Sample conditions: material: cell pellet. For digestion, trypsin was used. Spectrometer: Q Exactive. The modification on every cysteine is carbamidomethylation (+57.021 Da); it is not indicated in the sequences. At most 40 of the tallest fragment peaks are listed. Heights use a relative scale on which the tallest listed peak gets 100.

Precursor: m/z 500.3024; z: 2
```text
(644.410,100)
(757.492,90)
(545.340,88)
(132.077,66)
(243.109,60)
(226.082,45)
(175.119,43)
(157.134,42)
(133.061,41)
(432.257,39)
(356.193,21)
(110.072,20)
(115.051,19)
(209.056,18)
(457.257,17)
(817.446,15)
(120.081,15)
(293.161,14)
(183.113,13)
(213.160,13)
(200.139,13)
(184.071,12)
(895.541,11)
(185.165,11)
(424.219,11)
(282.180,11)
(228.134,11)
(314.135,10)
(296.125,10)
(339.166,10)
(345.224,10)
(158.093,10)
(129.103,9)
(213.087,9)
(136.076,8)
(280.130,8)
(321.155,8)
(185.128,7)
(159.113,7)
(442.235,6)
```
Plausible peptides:
1) NQLVLSVAR, probability 0.99
Mods: none | Elemental formula: C43H78N14O13 | Calculated mass: 998.5873 Da | Mass error: +3.0 ppm | Protein match: OmpA family protein (FUT82_08765, A0A0B7GWQ9) | Position in protein: 378-386 | Measured neutral mass: 998.590 Da | Order taken from the database: N1-Q2, V7-A8
Assigned peaks: 175.119 y1; 345.224 y3; 432.257 y4; 545.340 y5; 644.410 y6; 757.492 y7; 243.109 b2; 356.193 b3; 158.093 y1-NH3; 226.082 b2-NH3; 339.166 b3-NH3; 185.165 internal-LV-CO; 213.160 internal-LV